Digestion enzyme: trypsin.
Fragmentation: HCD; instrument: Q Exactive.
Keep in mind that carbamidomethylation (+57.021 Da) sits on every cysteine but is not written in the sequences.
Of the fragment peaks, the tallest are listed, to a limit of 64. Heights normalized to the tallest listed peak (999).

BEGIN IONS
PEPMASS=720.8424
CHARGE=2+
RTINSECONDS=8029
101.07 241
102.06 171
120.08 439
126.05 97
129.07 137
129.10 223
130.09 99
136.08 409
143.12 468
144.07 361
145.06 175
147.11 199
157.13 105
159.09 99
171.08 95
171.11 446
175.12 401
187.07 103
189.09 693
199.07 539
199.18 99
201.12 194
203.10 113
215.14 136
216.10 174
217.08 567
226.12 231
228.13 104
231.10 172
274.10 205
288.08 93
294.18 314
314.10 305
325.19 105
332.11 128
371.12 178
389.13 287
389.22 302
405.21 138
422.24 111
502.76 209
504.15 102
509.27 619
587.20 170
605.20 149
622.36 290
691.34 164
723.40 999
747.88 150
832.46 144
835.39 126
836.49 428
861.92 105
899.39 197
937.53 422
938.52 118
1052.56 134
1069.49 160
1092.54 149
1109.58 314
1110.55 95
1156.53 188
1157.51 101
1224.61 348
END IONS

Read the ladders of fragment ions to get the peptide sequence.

The 2+ precursor at m/z 720.8424 corresponds to a neutral mass of 1439.670 Da.

y series read C-terminus first; origin at water plus a proton (19.018):
y1 147.11: +128.09 = K
y2 294.18: +147.07 = F
y3 422.24: +128.06 = Q
y4 509.27: +87.03 = S
y5 622.36: +113.09 = L/I
y6 723.40: +101.04 = T
y7 836.49: +113.09 = L/I
y8 937.53: +101.04 = T
y9 1052.56: +115.03 = D
y10 1109.58: +57.02 = G
y11 1224.61: +115.03 = a gap consistent with D
Step from the last y ion to MH+: 216.07 = a gap consistent with D + T, or E + S

b series, read from the N-terminus, starting from a proton (1.007):
b2 217.08: +216.07 = a gap consistent with D + T, or E + S
b3 332.11: +115.03 = a gap consistent with D
b4 389.13: +57.02 = G
b5 504.15: +115.02 = D
b6 605.20: +101.05 = T

The steps fix [gap 216.07][gap 115.03]GDTLTLSQFK, where a mass stands for residues that they leave open. Leu and Ile weigh the same, so both are written L.

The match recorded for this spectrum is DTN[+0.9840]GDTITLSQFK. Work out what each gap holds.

216.07 = DT (calculated 216.075)
115.03 = N[+0.9840] (calculated 115.027)
Peptide mass: 1439.678 Da (calculated).

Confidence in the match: 0.90
Explained peaks: {"imm. Q": 101.07, "imm. F": 120.08, "y1-H2O": 129.10, "y1-NH3": 130.09, "y1": 147.11, "a2": 189.09, "b2-H2O": 199.07, "int(LS)": 201.12, "int(TI)": 215.14, "int(SQ)": 216.10, "b2": 217.08, "int(TN[+0.9840]G)": 274.10, "int(N[+0.9840]GD)": 288.08, "y2": 294.18, "b3-H2O": 314.10, "b3": 332.11, "b4-H2O": 371.12, "b4": 389.13, "y3-NH3": 405.21, "y3": 422.24, "b5": 504.15, "y4": 509.27, "b6-H2O": 587.20, "b6": 605.20, "y5": 622.36, "y6": 723.40, "y7": 836.49, "y8": 937.53, "y9": 1052.56, "y10-NH3": 1092.54, "y10": 1109.58, "y11": 1224.61}